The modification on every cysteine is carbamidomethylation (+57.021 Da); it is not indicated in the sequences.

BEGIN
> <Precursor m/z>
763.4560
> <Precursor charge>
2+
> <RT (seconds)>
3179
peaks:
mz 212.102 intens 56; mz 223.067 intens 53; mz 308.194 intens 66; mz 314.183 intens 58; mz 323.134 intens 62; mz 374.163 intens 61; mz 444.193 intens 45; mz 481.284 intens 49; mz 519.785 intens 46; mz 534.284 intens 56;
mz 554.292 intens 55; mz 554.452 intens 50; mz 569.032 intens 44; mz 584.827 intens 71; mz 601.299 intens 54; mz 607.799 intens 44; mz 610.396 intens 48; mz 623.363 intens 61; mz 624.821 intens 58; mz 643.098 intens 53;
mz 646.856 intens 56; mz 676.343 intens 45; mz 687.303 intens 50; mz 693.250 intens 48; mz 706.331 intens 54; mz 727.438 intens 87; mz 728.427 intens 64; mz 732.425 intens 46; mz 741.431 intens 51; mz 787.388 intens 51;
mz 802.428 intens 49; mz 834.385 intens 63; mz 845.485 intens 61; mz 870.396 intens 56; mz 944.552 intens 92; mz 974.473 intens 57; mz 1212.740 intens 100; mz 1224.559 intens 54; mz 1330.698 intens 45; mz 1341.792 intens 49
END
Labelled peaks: -
Peptide: no confident match

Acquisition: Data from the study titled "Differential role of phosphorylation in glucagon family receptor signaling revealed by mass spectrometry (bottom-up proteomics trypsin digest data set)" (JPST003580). organism=Homo sapiens. Experimental condition: strain: FreeStyle 293-F; material: cells; treatment: biotinylated GCGR agonist; dose: 1 µM; time: 10 min. Proteins were proteolysed with trypsin.